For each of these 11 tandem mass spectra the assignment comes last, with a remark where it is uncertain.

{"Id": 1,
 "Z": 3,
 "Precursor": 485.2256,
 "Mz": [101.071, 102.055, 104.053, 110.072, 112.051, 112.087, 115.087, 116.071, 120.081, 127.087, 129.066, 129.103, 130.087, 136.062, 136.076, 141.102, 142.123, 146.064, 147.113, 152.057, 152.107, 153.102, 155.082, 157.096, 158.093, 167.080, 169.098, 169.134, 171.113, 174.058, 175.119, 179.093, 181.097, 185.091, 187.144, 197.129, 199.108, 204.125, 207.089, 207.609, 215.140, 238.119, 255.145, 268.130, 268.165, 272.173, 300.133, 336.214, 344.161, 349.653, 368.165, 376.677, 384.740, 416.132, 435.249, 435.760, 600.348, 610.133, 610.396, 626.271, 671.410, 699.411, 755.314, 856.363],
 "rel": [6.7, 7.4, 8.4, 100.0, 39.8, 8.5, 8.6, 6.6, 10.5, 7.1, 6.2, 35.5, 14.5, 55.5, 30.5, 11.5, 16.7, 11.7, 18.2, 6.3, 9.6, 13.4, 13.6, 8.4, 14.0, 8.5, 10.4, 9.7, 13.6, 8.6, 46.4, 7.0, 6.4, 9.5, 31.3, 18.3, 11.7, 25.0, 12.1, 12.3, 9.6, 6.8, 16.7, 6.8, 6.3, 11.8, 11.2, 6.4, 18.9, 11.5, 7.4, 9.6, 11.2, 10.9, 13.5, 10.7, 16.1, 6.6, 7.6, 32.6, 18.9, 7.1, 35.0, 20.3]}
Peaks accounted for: none
Likeliest peptide: unknown

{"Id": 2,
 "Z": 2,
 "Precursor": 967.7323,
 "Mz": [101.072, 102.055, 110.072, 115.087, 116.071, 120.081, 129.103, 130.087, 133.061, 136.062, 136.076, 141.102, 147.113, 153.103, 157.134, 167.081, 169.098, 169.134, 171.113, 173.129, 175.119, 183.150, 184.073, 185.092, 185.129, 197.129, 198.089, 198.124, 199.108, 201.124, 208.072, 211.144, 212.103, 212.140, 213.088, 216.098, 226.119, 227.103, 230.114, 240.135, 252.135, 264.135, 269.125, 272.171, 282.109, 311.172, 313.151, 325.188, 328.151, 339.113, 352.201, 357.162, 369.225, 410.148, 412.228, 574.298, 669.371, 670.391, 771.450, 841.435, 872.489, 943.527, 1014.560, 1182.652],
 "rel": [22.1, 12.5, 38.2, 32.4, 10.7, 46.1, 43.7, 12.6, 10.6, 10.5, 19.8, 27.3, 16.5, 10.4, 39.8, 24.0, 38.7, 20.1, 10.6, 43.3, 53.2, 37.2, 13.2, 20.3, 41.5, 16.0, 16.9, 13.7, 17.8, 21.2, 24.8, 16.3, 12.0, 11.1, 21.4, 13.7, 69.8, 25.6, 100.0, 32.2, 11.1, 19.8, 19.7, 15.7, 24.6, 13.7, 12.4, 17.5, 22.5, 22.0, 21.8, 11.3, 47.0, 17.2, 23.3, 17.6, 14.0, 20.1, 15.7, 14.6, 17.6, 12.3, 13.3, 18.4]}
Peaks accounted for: none
Likeliest peptide: unidentified

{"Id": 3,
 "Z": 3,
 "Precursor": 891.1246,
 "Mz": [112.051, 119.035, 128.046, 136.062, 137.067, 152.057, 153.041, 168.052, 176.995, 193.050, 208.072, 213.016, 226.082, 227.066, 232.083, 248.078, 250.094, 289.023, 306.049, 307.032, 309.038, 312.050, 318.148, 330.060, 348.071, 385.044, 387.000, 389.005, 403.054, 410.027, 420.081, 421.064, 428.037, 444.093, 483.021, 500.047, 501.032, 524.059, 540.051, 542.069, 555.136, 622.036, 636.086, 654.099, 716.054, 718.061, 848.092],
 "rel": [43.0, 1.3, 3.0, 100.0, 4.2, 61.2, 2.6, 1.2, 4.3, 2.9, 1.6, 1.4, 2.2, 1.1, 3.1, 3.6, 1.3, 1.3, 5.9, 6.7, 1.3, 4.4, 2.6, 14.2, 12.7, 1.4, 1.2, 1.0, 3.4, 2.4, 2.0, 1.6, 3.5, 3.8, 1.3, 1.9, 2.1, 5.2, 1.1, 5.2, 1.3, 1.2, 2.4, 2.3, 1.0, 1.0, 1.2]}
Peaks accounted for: none
Likeliest peptide: unknown

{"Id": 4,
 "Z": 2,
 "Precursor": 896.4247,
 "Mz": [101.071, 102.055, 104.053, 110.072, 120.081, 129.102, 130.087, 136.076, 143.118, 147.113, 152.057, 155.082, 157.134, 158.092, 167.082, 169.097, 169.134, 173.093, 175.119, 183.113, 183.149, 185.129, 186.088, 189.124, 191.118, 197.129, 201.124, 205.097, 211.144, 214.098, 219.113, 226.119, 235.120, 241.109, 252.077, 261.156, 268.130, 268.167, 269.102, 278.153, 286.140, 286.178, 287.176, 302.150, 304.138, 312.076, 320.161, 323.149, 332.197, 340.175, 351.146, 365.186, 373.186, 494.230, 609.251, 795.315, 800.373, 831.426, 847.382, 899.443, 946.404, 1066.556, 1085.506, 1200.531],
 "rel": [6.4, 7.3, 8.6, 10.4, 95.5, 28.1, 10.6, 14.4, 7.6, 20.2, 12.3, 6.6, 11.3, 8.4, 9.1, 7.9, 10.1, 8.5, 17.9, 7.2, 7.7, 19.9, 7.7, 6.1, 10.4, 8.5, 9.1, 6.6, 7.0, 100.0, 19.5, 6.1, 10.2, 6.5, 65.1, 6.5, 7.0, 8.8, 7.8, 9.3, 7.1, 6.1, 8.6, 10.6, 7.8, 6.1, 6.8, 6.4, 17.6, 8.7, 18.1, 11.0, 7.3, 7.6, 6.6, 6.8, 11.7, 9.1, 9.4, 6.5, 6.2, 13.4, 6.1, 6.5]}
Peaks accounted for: none
Likeliest peptide: not identified

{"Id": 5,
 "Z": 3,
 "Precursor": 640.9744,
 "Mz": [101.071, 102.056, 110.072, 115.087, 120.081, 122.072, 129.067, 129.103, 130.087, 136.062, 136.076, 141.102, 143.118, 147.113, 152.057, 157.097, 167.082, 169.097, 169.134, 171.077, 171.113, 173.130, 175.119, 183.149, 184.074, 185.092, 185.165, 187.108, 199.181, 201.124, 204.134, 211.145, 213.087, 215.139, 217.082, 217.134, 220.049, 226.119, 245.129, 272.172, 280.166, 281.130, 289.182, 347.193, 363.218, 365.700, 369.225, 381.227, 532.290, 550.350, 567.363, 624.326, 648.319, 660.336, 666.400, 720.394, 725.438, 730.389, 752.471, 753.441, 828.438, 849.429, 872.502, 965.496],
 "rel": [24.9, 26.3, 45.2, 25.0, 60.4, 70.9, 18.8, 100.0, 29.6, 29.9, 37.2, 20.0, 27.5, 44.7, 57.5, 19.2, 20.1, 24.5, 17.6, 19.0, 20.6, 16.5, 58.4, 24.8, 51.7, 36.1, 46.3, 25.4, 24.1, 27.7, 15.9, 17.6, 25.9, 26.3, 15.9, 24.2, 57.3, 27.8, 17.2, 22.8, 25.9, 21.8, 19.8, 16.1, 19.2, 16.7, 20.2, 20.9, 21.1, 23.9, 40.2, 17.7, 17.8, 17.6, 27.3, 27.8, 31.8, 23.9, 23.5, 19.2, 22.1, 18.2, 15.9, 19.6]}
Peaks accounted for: none
Likeliest peptide: no reliable match

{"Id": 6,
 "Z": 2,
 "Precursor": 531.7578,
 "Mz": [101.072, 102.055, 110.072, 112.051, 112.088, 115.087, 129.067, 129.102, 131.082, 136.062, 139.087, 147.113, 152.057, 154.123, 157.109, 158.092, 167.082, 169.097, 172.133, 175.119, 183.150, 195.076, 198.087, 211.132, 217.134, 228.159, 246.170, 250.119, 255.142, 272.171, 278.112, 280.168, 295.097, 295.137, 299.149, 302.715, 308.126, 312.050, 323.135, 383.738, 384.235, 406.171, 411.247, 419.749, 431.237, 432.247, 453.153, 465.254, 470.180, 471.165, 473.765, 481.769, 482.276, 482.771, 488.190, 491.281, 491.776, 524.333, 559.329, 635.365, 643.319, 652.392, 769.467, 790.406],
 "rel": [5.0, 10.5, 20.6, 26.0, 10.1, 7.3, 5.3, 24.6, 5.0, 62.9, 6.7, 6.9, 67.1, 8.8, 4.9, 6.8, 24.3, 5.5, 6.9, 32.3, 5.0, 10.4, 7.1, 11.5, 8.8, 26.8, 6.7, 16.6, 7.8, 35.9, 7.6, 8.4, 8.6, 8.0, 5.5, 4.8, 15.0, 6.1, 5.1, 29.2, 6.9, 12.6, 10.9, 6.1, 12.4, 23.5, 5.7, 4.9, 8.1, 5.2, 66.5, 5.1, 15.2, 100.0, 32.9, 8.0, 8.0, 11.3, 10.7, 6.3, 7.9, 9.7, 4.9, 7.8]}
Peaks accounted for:
ion	m/z
y1 +R	175.119
y2 +P	272.171
y6^2	383.738
y1-18	157.109
y1-17	158.092
y2-17	255.142
y3-17	411.247
y4-17	524.333
y5-17	652.392
b7-98	790.406
a1	102.055
prec-98^2	482.771
Imm-Q	101.072
Imm-R-17	112.088
Likeliest peptide: ES[+79.9663]PQLRPR, 60%

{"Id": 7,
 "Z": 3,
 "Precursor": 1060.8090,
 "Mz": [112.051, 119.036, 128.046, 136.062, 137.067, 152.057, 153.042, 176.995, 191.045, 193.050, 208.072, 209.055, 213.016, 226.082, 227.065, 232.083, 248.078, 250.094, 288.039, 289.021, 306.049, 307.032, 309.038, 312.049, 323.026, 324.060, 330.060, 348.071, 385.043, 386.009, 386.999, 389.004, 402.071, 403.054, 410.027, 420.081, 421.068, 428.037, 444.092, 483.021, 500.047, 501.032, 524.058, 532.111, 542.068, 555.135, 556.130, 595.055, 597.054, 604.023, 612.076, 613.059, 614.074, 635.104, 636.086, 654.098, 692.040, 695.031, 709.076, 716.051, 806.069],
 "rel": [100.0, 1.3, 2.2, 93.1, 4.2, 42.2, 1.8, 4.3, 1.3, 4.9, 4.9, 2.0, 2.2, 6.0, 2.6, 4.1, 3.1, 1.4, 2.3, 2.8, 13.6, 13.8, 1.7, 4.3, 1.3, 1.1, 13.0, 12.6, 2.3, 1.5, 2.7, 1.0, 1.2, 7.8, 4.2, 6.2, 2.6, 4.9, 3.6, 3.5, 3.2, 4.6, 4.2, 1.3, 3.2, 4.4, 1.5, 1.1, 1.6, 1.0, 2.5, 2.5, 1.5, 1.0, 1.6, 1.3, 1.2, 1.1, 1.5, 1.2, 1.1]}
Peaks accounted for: none
Likeliest peptide: no peptide assigned

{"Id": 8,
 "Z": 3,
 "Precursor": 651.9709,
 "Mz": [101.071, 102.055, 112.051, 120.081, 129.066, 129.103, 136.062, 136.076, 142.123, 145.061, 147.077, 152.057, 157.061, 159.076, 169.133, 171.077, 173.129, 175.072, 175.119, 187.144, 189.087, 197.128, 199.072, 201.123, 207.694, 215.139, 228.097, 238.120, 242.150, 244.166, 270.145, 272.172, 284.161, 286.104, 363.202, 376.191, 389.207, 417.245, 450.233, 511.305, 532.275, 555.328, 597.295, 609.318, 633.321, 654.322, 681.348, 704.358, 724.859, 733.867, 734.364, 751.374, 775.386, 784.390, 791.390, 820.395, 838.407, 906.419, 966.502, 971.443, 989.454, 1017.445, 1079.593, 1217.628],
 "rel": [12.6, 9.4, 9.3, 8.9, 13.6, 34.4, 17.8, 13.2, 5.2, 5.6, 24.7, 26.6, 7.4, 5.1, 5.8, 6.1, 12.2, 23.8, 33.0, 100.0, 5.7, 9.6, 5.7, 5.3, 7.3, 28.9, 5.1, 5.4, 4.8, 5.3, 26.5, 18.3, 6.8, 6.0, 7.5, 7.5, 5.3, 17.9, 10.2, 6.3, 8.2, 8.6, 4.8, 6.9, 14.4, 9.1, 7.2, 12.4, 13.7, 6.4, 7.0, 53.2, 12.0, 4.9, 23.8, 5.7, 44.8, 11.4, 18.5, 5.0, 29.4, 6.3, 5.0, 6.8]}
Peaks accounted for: none
Likeliest peptide: no peptide assigned

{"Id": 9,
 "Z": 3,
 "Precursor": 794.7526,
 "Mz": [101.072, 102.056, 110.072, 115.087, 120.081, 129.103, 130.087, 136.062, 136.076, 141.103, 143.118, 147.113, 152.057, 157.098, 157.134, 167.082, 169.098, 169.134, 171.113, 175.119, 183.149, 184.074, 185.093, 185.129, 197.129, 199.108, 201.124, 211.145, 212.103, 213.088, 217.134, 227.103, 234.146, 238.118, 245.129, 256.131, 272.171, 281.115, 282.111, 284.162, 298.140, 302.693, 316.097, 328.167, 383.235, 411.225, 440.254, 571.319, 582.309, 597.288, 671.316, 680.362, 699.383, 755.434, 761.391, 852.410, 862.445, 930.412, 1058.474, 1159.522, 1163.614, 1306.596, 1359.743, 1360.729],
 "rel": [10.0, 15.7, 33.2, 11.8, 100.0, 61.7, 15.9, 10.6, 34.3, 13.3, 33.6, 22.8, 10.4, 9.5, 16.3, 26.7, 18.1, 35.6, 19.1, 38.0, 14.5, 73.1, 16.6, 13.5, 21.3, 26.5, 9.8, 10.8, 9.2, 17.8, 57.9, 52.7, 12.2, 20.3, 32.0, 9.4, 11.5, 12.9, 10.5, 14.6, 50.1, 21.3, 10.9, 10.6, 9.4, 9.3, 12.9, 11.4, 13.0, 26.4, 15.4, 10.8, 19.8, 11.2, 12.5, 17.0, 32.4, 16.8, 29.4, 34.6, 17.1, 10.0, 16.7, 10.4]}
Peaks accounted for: none
Likeliest peptide: none found

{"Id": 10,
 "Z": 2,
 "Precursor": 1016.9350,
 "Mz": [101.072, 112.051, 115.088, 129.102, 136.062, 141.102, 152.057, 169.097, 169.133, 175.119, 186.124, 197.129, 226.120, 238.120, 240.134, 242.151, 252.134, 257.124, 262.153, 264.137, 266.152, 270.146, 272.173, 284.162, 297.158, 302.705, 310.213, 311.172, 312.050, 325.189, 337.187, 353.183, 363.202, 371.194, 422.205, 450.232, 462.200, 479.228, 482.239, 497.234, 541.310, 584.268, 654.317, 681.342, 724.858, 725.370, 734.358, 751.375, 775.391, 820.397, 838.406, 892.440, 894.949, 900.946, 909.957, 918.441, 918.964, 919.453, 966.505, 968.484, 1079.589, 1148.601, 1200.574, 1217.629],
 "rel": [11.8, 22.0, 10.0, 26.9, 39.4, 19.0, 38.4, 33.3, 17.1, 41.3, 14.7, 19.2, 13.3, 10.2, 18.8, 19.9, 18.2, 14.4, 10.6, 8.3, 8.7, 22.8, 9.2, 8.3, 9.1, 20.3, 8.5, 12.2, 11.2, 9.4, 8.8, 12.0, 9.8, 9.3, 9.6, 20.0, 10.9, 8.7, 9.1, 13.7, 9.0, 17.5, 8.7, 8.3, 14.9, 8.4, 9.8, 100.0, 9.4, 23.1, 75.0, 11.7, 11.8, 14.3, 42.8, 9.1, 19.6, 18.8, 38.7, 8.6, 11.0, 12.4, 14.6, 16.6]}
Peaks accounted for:
ion	m/z
y1 +R	175.119
y2 +S	262.153
y3 +T	363.202
y4 +S	450.232
y6 +GF	654.317
y7 +P	751.375
y8 +S	838.406
y9 +K	966.505
y10 +I	1079.589
y7-17	734.358
y8-18	820.397
y11-98	1148.601
b3-18	270.146
b4-98	371.194
Likeliest peptide: SSLT[+79.9663]SGSSS[+79.9663]IKSPGFSTSR, 15%; S[+79.9663]SLTSGSSS[+79.9663]IKSPGFSTSR, 15%; SS[+79.9663]LTSGSSS[+79.9663]IKSPGFSTSR, 10%; SSLTSGSS[+79.9663]S[+79.9663]IKSPGFSTSR, 10%
Same sequence; the site is what is uncertain.

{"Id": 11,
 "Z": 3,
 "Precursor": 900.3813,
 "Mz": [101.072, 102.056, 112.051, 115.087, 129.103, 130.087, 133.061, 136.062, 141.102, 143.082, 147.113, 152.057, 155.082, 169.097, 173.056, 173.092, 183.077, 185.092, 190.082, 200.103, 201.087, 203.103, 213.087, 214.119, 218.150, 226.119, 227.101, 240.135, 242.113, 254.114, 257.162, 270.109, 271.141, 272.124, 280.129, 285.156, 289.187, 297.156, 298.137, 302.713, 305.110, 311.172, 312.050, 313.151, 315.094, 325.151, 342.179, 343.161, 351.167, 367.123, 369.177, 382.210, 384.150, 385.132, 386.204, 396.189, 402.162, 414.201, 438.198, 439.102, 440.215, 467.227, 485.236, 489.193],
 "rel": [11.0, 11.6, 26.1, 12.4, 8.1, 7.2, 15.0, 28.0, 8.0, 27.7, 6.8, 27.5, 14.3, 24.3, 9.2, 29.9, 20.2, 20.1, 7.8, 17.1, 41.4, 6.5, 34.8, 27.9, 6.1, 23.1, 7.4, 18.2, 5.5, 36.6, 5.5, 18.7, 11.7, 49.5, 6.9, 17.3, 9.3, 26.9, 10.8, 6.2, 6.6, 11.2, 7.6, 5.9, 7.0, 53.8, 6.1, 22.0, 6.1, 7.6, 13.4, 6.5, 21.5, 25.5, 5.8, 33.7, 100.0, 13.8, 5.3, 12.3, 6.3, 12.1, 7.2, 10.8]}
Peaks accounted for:
ion	m/z
y1 +N	133.061
y2 +G	190.082
y3 +D	305.110
y4 +P	402.162
y5 +S	489.193
b2 +EA	201.087
b3 +A	272.124
b4 +A	343.161
b5 +A	414.201
b6 +A	485.236
y2-17	173.056
y4-18	384.150
y4-17	385.132
b2-18	183.077
b3-18	254.114
b4-18	325.151
b5-18	396.189
b6-18	467.227
a1	102.056
a2	173.092
a5	386.204
internal AA-28	115.087
internal AA	143.082
internal SP	185.092
internal AQ	200.103
internal TT	203.103
internal PD	213.087
internal AAA	214.119
internal GSP	242.113
internal PDG	270.109
internal AAQ	271.141
internal ING	285.156
internal AAAQ	342.179
Imm-Q	101.072
Likeliest peptide: EAAAAAQAGT[+79.9663]PTTSHSHQEINGSPDGN, 30%; EAAAAAQAGTPTTSHS[+79.9663]HQEINGSPDGN, 15%; EAAAAAQAGTPTTS[+79.9663]HSHQEINGSPDGN, 15%; EAAAAAQAGTPTTSHSHQEINGS[+79.9663]PDGN, 10%
Same sequence; the site is what is uncertain.

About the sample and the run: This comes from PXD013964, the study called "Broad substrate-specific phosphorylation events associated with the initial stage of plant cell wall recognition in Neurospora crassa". The sample material stems from Neurospora crassa. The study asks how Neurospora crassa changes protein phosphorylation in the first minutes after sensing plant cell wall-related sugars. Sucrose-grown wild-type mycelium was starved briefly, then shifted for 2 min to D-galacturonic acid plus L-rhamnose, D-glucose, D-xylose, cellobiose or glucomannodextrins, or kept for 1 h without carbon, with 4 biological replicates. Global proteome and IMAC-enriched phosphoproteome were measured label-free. Cleavage enzyme: trypsin. The instrument in this experiment was Q Exactive.